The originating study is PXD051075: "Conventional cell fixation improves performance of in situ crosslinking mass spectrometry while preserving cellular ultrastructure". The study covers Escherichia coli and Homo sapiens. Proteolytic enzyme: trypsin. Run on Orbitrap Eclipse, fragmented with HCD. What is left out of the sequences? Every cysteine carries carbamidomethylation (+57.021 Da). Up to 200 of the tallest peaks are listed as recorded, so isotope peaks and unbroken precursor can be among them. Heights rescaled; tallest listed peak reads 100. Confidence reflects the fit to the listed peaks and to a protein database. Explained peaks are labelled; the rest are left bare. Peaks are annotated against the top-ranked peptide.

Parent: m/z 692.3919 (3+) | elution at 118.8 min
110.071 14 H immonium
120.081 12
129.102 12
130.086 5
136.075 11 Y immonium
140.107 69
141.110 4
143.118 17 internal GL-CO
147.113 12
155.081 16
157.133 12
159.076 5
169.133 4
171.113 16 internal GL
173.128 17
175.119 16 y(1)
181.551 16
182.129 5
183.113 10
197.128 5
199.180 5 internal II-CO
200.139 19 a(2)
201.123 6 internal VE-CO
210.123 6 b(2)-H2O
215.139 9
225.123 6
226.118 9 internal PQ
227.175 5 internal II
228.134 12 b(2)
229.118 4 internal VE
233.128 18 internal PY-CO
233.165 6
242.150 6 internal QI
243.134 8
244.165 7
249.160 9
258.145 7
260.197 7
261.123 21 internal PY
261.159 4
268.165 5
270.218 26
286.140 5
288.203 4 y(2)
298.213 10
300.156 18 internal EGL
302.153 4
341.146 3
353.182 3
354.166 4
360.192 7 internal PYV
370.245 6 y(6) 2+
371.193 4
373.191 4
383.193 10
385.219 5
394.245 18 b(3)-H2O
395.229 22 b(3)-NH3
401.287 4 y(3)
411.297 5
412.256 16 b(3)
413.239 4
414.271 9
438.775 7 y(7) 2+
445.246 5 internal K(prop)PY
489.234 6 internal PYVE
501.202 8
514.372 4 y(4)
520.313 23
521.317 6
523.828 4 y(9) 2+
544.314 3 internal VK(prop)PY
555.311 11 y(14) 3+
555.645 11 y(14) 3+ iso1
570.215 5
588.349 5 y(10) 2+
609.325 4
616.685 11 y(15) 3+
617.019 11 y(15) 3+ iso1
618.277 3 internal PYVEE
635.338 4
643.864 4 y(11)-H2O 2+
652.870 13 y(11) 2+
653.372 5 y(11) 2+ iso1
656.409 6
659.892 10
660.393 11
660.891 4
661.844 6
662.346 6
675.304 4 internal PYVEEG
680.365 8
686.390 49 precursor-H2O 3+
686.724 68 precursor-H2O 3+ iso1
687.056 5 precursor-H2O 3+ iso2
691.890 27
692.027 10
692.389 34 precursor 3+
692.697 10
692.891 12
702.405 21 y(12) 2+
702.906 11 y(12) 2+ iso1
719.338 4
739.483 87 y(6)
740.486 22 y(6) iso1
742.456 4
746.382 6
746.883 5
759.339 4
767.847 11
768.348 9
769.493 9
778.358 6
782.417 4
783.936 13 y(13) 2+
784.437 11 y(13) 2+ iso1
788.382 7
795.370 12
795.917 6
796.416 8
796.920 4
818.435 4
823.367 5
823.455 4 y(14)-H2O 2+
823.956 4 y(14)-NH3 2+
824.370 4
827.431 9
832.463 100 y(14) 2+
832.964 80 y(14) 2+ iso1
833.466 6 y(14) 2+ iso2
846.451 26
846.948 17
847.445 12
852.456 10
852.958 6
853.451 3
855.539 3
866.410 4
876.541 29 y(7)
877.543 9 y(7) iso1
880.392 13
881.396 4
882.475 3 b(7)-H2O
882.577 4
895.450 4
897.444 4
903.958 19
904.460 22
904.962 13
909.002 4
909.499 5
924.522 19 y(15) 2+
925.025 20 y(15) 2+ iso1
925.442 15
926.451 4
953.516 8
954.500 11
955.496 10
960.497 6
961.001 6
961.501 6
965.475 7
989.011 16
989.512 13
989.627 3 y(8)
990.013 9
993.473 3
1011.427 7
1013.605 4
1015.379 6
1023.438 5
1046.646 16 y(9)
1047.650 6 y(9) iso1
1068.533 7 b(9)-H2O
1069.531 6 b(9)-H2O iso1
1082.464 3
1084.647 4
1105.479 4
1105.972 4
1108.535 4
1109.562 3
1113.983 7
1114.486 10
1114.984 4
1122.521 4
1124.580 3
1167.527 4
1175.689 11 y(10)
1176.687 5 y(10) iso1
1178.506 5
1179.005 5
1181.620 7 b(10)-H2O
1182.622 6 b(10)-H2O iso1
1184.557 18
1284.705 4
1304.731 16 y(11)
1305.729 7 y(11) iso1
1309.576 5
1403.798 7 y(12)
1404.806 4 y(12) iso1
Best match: QVK(prop)PYVEEGLHPQIIIR
Est. probability: 0.90
Other candidates: nothing close
PTMs: propionylation on K3 | Formula: C96H155N25O26 | Calculated mass: 2074.1575 Da | Mass error: -1.8 ppm | Cleavages seen: 14 of 16 | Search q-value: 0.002 | Organism: Homo sapiens | Measured neutral mass: 2074.154 Da